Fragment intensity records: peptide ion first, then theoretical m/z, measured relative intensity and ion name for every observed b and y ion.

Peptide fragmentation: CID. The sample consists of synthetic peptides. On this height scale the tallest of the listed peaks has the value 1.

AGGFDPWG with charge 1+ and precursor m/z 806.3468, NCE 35
262.119,0.05 (y2)
359.171,1.00 (y3)
448.183,0.10 (b5)
474.198,0.18 (y4)
545.235,0.04 (b6)
621.267,0.02 (y5)
678.288,0.04 (y6)
731.315,0.99 (b7)
735.310,0.02 (y7)

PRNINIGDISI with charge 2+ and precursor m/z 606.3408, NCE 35
219.134,0.35 (y2)
254.161,0.04 (b2)
298.169,0.04 (b5^2)
332.218,0.10 (y3)
354.711,0.12 (b6^2)
383.222,0.08 (b7^2)
440.735,0.92 (b8^2)
447.245,0.06 (y4)
481.288,0.20 (b4)
497.277,0.73 (b9^2)
504.266,0.22 (y5)
540.793,1.00 (b10^2)
595.331,0.24 (b5)
617.350,0.08 (y6)
708.415,0.67 (b6)
731.393,0.06 (y7)
765.437,0.14 (b7)
844.477,0.02 (y8)
880.464,0.73 (b8)
993.548,0.80 (b9)
1080.580,0.08 (b10)

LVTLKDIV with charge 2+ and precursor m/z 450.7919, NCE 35
213.160,0.36 (b2)
314.207,0.04 (b3)
344.716,0.04 (y6^2)
392.252,0.06 (b7^2)
427.292,0.04 (b4)
474.292,0.05 (y4)
587.376,0.06 (y5)
670.413,0.02 (b6)
688.424,1.00 (y6)
783.497,0.22 (b7)
787.492,0.01 (y7)

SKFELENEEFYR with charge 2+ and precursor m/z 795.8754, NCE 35
338.182,0.11 (y2)
363.203,0.14 (b3)
429.193,0.02 (y6^2)
485.251,0.31 (y3)
492.245,0.13 (b4)
493.714,0.04 (y7^2)
605.329,0.20 (b5)
614.293,0.36 (y4)
688.312,0.06 (y10^2)
734.372,0.22 (b6)
743.336,0.26 (y5)
752.359,0.17 (y11^2)
848.415,0.05 (b7)
857.379,0.80 (y6)
977.457,0.11 (b8)
986.421,1.00 (y7)
1099.505,0.83 (y8)
1106.500,0.13 (b9)
1228.548,0.60 (y9)
1253.568,0.08 (b10)
1375.616,0.94 (y10)
1416.632,0.07 (b11)

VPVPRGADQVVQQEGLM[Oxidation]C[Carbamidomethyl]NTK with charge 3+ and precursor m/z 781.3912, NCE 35
248.160,0.09 (y2)
261.621,0.02 (y4^2)
296.197,0.04 (b3)
339.208,0.04 (b7^2)
362.203,0.09 (y3)
391.680,0.02 (y6^2)
396.722,0.04 (b8^2)
420.191,0.04 (y7^2)
460.751,0.20 (b9^2)
484.712,0.07 (y8^2)
510.285,0.24 (b10^2)
522.234,0.20 (y4)
548.742,0.07 (y9^2)
549.351,0.09 (b5)
559.819,0.30 (b11^2)
606.372,0.04 (b6)
612.771,0.15 (y10^2)
623.849,0.24 (b12^2)
662.305,0.20 (y11^2)
669.269,0.26 (y5)
677.409,0.09 (b7)
687.878,0.48 (b13^2)
711.839,0.04 (y12^2)
752.399,1.00 (b14^2)
775.869,0.04 (y13^2)
792.436,0.11 (b8)
837.452,0.30 (b16^2)
839.375,0.54 (y7)
868.901,0.13 (y15^2)
897.411,0.11 (y16^2)
910.970,0.22 (b17^2)
920.495,0.24 (b9)
968.418,0.35 (y8)
975.462,0.11 (y17^2)
990.985,0.30 (b18^2)
1019.563,0.33 (b10)
1023.988,0.39 (y18^2)
1048.007,0.22 (b19^2)
1073.523,0.09 (y19^2)
1096.476,0.24 (y9)
1098.530,0.24 (b20^2)
1118.632,0.35 (b11)
1122.049,0.11 (y20^2)
1224.535,0.24 (y10)
1246.690,0.09 (b12)
1323.603,0.07 (y11)
1374.749,0.02 (b13)

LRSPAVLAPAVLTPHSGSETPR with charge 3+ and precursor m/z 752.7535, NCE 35
227.642,0.01 (b4^2)
251.635,0.01 (y4^2)
270.192,0.04 (b2)
272.172,0.02 (y2)
295.151,0.03 (y5^2)
312.695,0.02 (b6^2)
323.661,0.01 (y6^2)
357.224,0.04 (b3)
367.177,0.01 (y7^2)
369.237,0.04 (b7^2)
373.219,0.08 (y3)
404.756,0.05 (b8^2)
435.707,0.09 (y8^2)
453.282,0.10 (b9^2)
454.277,0.04 (b4)
484.233,0.26 (y9^2)
488.801,0.15 (b10^2)
502.262,0.07 (y4)
525.314,0.07 (b5)
534.757,0.09 (y10^2)
538.335,0.19 (b11^2)
589.294,0.10 (y5)
591.299,0.06 (y11^2)
594.877,0.18 (b12^2)
624.383,0.16 (b6)
640.833,0.08 (y12^2)
645.401,0.27 (b13^2)
646.315,0.22 (y6)
676.352,0.14 (y13^2)
693.927,0.07 (b14^2)
724.878,0.63 (y14^2)
733.348,0.44 (y7)
737.467,0.59 (b7)
760.397,0.04 (y15^2)
762.456,0.05 (b15^2)
805.972,0.12 (b16^2)
808.504,0.39 (b8)
816.939,0.04 (y16^2)
834.483,0.08 (b17^2)
866.473,0.07 (y17^2)
870.406,0.16 (y8)
877.999,0.05 (b18^2)
901.992,0.03 (y18^2)
905.557,0.13 (b9)
942.521,0.23 (b19^2)
950.518,0.09 (y19^2)
967.459,1.00 (y9)
976.594,0.42 (b10)
994.034,0.14 (y20^2)
1041.571,0.08 (b21^2)
1068.507,0.25 (y10)
1072.085,0.03 (y21^2)
1075.662,0.22 (b11)
1181.591,0.13 (y11)
1188.746,0.12 (b12)
1280.659,0.04 (y12)
1289.794,0.20 (b13)
1448.749,0.04 (y14)

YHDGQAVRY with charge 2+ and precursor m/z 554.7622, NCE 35
301.130,0.70 (b2)
318.677,0.01 (y5^2)
338.182,0.14 (y2)
416.156,0.18 (b3)
437.251,0.05 (y3)
464.225,0.28 (b8^2)
473.178,0.71 (b4)
508.288,0.08 (y4)
601.237,0.04 (b5)
636.346,0.03 (y5)
672.274,0.04 (b6)
693.368,0.34 (y6)
771.342,0.08 (b7)
808.395,1.00 (y7)

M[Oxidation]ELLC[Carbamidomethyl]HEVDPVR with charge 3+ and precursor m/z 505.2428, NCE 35
175.119,0.03 (y1)
186.124,0.01 (y3^2)
243.637,0.01 (y4^2)
274.187,0.01 (y2)
277.085,0.16 (b2)
371.240,0.59 (y3)
390.169,0.28 (b3)
400.675,0.08 (b6^2)
426.222,0.14 (y7^2)
465.196,0.19 (b7^2)
486.267,0.25 (y4)
562.779,0.72 (y9^2)
572.244,0.37 (b9^2)
585.336,0.20 (y5)
619.322,1.00 (y10^2)
620.770,0.11 (b10^2)
663.284,0.04 (b5)
670.305,0.03 (b11^2)
683.843,0.16 (y11^2)
714.378,0.10 (y6)
800.343,0.03 (b6)
851.437,0.01 (y7)

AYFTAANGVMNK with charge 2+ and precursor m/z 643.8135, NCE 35
235.108,0.18 (b2)
261.156,0.18 (y2)
382.176,0.14 (b3)
392.196,0.51 (y3)
402.705,0.02 (y8^2)
483.224,0.19 (b4)
491.265,0.12 (y4)
526.763,0.78 (y10^2)
548.286,0.31 (y5)
554.261,0.41 (b5)
608.295,0.09 (y11^2)
625.298,0.66 (b6)
662.329,0.43 (y6)
733.366,1.00 (y7)
739.341,0.17 (b7)
796.362,0.06 (b8)
804.403,0.42 (y8)
895.431,0.46 (b9)
905.451,0.58 (y9)
1026.471,0.26 (b10)
1052.519,0.48 (y10)
1140.514,0.13 (b11)

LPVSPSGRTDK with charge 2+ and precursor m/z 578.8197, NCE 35
211.144,0.09 (b2)
310.213,0.09 (b3)
363.187,0.01 (y3)
380.701,0.10 (y7^2)
397.245,0.15 (b4)
424.217,0.12 (y8^2)
448.253,0.01 (b9^2)
473.751,0.14 (y9^2)
505.767,0.25 (b10^2)
522.278,1.00 (y10^2)
663.342,0.04 (y6)
760.395,0.67 (y7)
794.452,0.02 (b8)
847.427,0.56 (y8)
895.500,0.02 (b9)
946.495,0.22 (y9)
1010.527,0.08 (b10)
1043.548,0.02 (y10)

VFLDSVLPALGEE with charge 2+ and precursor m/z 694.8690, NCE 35
334.124,0.05 (y3)
360.228,0.01 (b3)
447.209,0.03 (y4)
475.255,0.03 (b4)
615.298,1.00 (y6)
661.356,0.30 (b6)
728.383,0.45 (y7)
774.440,0.66 (b7)
827.451,0.01 (y8)
871.492,0.01 (b8)
914.483,0.03 (y9)
942.529,0.04 (b9)
1029.510,0.02 (y10)
1055.614,0.17 (b10)
1112.635,0.01 (b11)
1241.678,0.04 (b12)

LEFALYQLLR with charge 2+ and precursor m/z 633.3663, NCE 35
243.134,0.64 (b2)
288.203,0.36 (y2)
390.202,0.18 (b3)
401.287,0.18 (y3)
461.239,0.18 (b4)
512.303,0.45 (y8^2)
529.346,0.64 (y4)
574.324,0.55 (b5)
576.824,0.18 (y9^2)
692.409,1.00 (y5)
737.387,0.18 (b6)
805.493,0.45 (y6)
865.445,0.09 (b7)
876.530,0.36 (y7)
978.529,0.45 (b8)
1023.599,0.82 (y8)
1091.614,0.45 (b9)

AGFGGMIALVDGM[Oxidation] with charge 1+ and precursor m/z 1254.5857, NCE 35
437.170,0.02 (y4)
521.218,0.02 (b6)
550.254,0.06 (y5)
621.291,0.24 (y6)
634.302,0.12 (b7)
705.339,0.31 (b8)
734.375,0.06 (y7)
818.423,0.66 (b9)
865.416,0.04 (y8)
917.491,1.00 (b10)
922.437,0.02 (y9)
979.459,0.07 (y10)
1032.518,0.60 (b11)
1089.540,0.57 (b12)
1126.527,0.10 (y11)
1183.549,0.02 (y12)

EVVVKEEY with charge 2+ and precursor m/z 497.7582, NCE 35
182.081,0.52 (y1)
229.118,0.09 (b2)
311.124,0.10 (y2)
328.187,0.05 (b3)
334.169,0.01 (y5^2)
342.700,0.02 (b6^2)
383.703,0.20 (y6^2)
407.221,0.29 (b7^2)
427.255,0.05 (b4)
433.237,0.04 (y7^2)
440.166,0.22 (y3)
555.350,0.06 (b5)
568.261,1.00 (y4)
667.330,0.45 (y5)
684.393,0.16 (b6)
766.398,0.25 (y6)
813.435,0.26 (b7)
865.467,0.09 (y7)